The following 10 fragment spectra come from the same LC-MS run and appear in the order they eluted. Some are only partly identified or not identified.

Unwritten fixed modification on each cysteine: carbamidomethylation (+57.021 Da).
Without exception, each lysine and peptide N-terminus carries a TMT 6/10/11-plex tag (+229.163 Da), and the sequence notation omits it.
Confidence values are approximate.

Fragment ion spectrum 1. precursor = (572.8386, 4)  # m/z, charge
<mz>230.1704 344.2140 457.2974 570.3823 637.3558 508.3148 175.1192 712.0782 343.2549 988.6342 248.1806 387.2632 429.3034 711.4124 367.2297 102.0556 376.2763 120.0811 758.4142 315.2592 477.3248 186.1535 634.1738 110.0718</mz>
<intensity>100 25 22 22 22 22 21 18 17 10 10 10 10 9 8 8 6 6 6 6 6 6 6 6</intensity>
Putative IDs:
#1 LAEKDEEIEQIKR, 90%
Ions assigned:
| m/z | ion |
|---|---|
| 230.1704 | intact tag |
| 637.3558 | b7^2 |
| 508.3148 | b5^2 |
| 175.1192 | y1 |
| 343.2549 | b1 |
| 387.2632 | y4^2 |
| 102.0556 | immonium E |
| 758.4142 | b9^2 |
| 315.2592 | a1 |

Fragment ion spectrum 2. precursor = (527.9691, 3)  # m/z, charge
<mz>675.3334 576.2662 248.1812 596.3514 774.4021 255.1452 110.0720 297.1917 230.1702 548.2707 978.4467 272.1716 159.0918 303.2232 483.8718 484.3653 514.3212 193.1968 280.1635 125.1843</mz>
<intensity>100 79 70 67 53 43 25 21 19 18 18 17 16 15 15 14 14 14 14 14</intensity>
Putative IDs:
#1 GCEVVVIPAGVPR, 90%
Ions assigned:
| m/z | ion |
|---|---|
| 675.3334 | b4 |
| 576.2662 | b3 |
| 596.3514 | y6 |
| 774.4021 | b5 |
| 255.1452 | y2-NH3 |
| 230.1702 | intact tag |
| 548.2707 | a3 |
| 272.1716 | y2 |

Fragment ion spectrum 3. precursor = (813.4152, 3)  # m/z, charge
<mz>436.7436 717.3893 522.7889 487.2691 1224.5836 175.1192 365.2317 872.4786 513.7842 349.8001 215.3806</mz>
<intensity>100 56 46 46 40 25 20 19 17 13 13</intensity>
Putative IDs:
#1 RGTGGVDTAAVGSTFDISNLDR, 90%
Ions assigned:
| m/z | ion |
|---|---|
| 436.7436 | b7^2 |
| 717.3893 | y6 |
| 522.7889 | b9^2 |
| 487.2691 | b8^2 |
| 1224.5836 | y11 |
| 175.1192 | y1 |
| 872.4786 | b7 |
| 513.7842 | b9-H2O^2 |

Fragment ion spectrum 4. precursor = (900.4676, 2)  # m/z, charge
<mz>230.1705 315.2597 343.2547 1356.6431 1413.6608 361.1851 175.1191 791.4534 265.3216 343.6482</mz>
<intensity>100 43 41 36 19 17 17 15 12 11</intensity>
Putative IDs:
#1 ITPSYVAFTTEGER, 90%
Ions assigned:
| m/z | ion |
|---|---|
| 230.1705 | intact tag |
| 315.2597 | a1 |
| 343.2547 | b1 |
| 1356.6431 | y12 |
| 361.1851 | y3 |
| 175.1191 | y1 |
| 791.4534 | b5 |

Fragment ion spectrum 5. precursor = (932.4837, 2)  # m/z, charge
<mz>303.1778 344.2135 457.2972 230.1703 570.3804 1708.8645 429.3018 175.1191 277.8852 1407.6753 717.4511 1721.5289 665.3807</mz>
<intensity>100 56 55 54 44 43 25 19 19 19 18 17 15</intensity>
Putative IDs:
#1 NLLFVGSGVSGGEDGAR, 90%
Ions assigned:
| m/z | ion |
|---|---|
| 303.1778 | y3 |
| 344.2135 | b1 |
| 457.2972 | b2 |
| 230.1703 | intact tag |
| 570.3804 | b3 |
| 429.3018 | a2 |
| 175.1191 | y1 |
| 1407.6753 | y15 |
| 717.4511 | b4 |

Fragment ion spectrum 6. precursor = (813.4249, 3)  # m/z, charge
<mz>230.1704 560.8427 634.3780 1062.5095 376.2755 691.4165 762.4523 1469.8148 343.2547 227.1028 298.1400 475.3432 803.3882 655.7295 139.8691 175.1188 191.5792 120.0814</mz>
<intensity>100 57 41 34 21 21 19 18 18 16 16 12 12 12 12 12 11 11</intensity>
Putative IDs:
#1 ANCIDSTAAPEAVFASEVK, 90%
Ions assigned:
| m/z | ion |
|---|---|
| 230.1704 | intact tag |
| 1062.5095 | b8 |
| 376.2755 | y1 |
| 691.4165 | y4 |
| 762.4523 | y5 |
| 298.1400 | int. APE |
| 475.3432 | y2 |
| 803.3882 | b5 |
| 120.0814 | immonium F |

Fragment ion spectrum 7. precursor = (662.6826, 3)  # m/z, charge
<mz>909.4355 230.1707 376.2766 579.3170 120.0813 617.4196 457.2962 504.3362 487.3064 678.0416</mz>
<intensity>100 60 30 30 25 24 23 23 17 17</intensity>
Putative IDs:
#1 FMATNDLMSELQK, 90%
Ions assigned:
| m/z | ion |
|---|---|
| 909.4355 | b6 |
| 230.1707 | intact tag |
| 376.2766 | y1 |
| 579.3170 | b3 |
| 120.0813 | immonium F |
| 617.4196 | y3 |
| 504.3362 | y2 |
| 487.3064 | y2-NH3 |

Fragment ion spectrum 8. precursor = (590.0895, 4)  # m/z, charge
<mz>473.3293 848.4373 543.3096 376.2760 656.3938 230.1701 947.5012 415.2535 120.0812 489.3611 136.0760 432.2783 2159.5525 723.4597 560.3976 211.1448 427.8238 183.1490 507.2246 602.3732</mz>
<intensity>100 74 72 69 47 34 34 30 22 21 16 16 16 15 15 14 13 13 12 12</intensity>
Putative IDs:
#1 ANQLPLVIEFTEQTAPK, 90%
Ions assigned:
| m/z | ion |
|---|---|
| 473.3293 | y2 |
| 543.3096 | b3 |
| 376.2760 | y1 |
| 656.3938 | b4 |
| 230.1701 | intact tag |
| 415.2535 | b2 |
| 120.0812 | immonium F |
| 211.1448 | int. LP |
| 183.1490 | int. LP-CO |

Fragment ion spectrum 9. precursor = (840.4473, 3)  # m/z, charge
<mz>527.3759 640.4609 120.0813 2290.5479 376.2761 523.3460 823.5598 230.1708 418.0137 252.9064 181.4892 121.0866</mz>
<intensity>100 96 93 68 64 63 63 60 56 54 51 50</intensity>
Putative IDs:
#1 VVVLPECFNSPYGTGFFK, 60%
Ions assigned:
| m/z | ion |
|---|---|
| 527.3759 | b3 |
| 640.4609 | b4 |
| 120.0813 | immonium F |
| 376.2761 | y1 |
| 523.3460 | y2 |
| 230.1708 | intact tag |

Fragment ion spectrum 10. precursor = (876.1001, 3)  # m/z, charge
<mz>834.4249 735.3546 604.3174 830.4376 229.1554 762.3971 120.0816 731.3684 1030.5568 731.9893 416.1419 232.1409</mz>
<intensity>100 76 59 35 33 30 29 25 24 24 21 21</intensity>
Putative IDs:
#1 SASEMVLADDNFSSIVAAVEEGR, 90%
Ions assigned:
| m/z | ion |
|---|---|
| 834.4249 | b6 |
| 735.3546 | b5 |
| 604.3174 | b4 |
| 830.4376 | y8 |
| 120.0816 | immonium F |
| 731.3684 | y7 |
| 1030.5568 | y10 |
| 416.1419 | int. ADDN |
| 232.1409 | y2 |

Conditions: The biological material was derived from Danio rerio. Experimental condition: material: liver; time: 21 days exposure. Protein cleavage by trypsin. Measured on Q Exactive.